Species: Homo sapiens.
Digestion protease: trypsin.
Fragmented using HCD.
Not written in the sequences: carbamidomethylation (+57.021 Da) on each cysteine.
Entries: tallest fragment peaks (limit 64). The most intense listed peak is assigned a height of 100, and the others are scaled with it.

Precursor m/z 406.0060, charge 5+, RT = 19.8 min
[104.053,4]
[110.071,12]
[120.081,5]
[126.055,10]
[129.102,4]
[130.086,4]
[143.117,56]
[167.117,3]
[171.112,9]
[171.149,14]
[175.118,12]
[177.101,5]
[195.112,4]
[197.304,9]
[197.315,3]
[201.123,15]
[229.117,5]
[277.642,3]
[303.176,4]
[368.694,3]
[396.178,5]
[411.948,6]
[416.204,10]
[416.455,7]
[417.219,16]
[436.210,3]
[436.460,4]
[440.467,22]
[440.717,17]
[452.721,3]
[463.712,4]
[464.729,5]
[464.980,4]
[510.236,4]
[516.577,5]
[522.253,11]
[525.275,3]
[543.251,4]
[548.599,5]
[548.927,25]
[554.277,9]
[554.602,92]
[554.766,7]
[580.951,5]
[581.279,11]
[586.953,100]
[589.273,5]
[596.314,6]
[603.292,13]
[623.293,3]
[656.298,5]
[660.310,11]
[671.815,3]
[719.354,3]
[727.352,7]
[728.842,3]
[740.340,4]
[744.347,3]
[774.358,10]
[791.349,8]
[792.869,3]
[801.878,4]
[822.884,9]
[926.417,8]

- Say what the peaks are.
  {"y1": 175.118, "y2": 303.176, "y3": 417.219, "y4": 554.277, "y4++": 277.642, "y6": 740.340, "y7": 926.417, "y7++": 463.712, "y11++": 656.298, "y13+++": 522.253, "y14+++": 554.602, "y15+++": 586.953, "b2": 171.112, "y13-NH3++": 774.358, "y14-NH3++": 822.884, "a2": 143.117, "internal PP-CO": 167.117, "internal PP": 195.112, "immonium H": 110.071}

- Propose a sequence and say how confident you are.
  GLPPPPRGGRDWGEHNQR
Match confidence: very strong
Alternative assignments: none

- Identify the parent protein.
  Scaffold attachment factor B2 (SAFB2, Q14151), residues 836 to 853.

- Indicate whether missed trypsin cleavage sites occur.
  The number of missed sites is 2: after R7 and R10.